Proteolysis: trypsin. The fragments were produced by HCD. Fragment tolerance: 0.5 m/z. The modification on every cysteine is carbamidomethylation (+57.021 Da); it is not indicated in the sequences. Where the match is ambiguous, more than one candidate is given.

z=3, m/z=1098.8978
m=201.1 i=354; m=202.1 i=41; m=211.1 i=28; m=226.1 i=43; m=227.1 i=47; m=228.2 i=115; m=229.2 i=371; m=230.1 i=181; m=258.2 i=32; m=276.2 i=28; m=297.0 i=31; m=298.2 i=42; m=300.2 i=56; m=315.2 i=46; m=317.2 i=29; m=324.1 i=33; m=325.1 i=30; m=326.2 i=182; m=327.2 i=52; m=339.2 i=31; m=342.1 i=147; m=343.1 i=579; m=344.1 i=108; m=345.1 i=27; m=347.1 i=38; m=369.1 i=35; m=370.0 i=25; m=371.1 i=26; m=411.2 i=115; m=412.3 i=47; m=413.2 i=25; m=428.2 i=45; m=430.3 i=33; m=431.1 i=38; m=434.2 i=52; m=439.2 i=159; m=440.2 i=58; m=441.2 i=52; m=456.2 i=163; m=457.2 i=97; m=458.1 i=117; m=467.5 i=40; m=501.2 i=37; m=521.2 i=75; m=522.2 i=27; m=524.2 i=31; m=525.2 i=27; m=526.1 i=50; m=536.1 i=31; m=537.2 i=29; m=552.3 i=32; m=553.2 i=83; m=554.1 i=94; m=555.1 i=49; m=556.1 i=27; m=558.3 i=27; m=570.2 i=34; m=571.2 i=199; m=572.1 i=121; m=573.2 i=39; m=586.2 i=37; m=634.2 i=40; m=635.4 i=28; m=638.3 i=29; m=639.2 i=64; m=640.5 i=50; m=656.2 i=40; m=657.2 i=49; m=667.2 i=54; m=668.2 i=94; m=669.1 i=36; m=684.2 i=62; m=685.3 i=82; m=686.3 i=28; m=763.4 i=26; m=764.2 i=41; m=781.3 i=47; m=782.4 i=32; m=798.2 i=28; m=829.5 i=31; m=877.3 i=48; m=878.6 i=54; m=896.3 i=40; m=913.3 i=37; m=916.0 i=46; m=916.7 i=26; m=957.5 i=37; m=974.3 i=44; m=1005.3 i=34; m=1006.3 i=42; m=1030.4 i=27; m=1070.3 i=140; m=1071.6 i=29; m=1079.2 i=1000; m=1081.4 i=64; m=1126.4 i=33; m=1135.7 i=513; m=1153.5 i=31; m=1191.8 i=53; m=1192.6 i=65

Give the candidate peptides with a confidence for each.
DILNDINDILPLDLFSTETFKNELSSAEK, 99%

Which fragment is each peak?
m/z 201.1: a2
m/z 229.2: b2
m/z 276.2: y2
m/z 342.1: b3
m/z 347.1: y3
m/z 434.2: y4
m/z 439.2: b4-NH3 or y8²⁺
m/z 456.2: b4
m/z 521.2: y5
m/z 522.2: y5 iso1
m/z 553.2: b5-H2O
m/z 554.1: b5-NH3
m/z 571.2: b5
m/z 763.4: y7
m/z 913.3: b8

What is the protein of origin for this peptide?
Toxin YqcG (yqcG, P45942), residues 124 to 152.

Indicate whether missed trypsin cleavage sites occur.
1, namely after K21.